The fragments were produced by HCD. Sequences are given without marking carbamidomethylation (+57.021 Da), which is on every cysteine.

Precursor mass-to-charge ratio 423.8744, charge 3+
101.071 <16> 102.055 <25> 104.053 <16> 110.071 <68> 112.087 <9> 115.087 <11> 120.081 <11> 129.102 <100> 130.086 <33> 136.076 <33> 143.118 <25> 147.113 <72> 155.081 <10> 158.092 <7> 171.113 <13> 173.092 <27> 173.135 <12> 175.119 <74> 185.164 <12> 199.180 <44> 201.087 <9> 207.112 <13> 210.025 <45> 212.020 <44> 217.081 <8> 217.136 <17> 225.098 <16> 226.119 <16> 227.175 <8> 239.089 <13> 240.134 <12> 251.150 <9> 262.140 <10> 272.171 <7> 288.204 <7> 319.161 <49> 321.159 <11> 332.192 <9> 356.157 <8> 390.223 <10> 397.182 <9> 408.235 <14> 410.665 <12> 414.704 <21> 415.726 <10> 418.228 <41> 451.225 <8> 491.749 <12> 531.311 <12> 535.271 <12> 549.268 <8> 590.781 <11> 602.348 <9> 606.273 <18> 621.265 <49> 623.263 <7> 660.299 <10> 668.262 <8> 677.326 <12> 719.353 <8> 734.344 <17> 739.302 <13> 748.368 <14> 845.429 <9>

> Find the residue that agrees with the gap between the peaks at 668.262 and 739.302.
The gap comes to 71.040. The residue that fits is alanine (A), residue mass 71.037.

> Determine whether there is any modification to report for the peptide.
No, none to report.

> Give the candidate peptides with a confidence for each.
* AESHDQALVGDK, probability 99%

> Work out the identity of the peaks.
147.113 [y1]; 262.140 [y2]; 319.161 [y3]; 418.228 [y4]; 531.311 [y5]; 602.348 [y6]; 845.429 [y8]; 491.749 [y9++]; 535.271 [y10++]; 201.087 [b2]; 668.262 [b6]; 739.302 [b7]; 129.102 [y1-H2O]; 130.086 [y1-NH3]; 414.704 [y8-NH3++]; 590.781 [y11-H2O++]; 173.092 [a2]; 101.071 [Q immonium]; 102.055 [E immonium]; 110.071 [H immonium]